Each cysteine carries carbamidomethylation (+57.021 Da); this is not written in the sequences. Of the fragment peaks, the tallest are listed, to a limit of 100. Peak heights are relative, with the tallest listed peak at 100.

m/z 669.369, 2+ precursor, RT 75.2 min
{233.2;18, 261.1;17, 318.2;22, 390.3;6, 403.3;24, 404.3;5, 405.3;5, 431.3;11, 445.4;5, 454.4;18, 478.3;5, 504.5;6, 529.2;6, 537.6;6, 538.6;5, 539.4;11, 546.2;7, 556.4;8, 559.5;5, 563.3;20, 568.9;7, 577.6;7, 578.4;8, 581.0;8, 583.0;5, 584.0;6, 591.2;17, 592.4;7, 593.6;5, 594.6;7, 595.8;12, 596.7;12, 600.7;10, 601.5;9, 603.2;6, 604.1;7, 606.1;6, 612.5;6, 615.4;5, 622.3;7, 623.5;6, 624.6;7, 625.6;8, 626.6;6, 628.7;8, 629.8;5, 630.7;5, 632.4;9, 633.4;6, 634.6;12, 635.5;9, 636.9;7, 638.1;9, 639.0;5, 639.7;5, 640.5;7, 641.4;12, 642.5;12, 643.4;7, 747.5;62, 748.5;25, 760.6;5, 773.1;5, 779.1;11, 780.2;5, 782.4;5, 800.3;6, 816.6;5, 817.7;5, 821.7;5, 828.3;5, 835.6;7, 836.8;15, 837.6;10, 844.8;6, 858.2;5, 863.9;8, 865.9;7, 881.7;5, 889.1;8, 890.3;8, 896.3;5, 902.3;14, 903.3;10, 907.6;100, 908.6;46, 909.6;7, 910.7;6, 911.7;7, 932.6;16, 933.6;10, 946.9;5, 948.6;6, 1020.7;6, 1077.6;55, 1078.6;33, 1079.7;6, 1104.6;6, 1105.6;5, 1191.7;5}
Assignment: FLGLCPFLGVSK
How sure: low
Close rivals: FLGICPFLGVSK, low
Precursor neutral mass: 1336.723 Da
Labelled peaks (first sequence): y8 = 907.6; y7 = 747.5; y10 = 1077.6; y8 isotope = 908.6; y10 isotope = 1078.6; y7 isotope = 748.5; a4 = 403.3; b3 = 318.2; a5 = 563.3; y8++ = 454.4; a2 = 233.2; b5 = 591.2; b2 = 261.1; y11++ = 595.8; b4 = 431.3; y10++ = 539.4; y6-H2O = 632.4; b5 isotope = 592.4; b7 = 835.6; b10 = 1104.6; y4 = 390.3; b8 = 948.6; b11 = 1191.7; b10 isotope = 1105.6

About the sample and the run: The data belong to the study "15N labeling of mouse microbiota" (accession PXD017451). Sample conditions: organism: Mus musculus gut microbiota; material: stool; treatment: 15N-labelled diet; mixture: labelled sample plus unlabelled day 0 reference. Digestion was done with trypsin. For these measurements the instrument was LTQ Orbitrap Elite and fragmentation was done by CID. Fragments were measured at unit resolution, so match them within 0.5 m/z.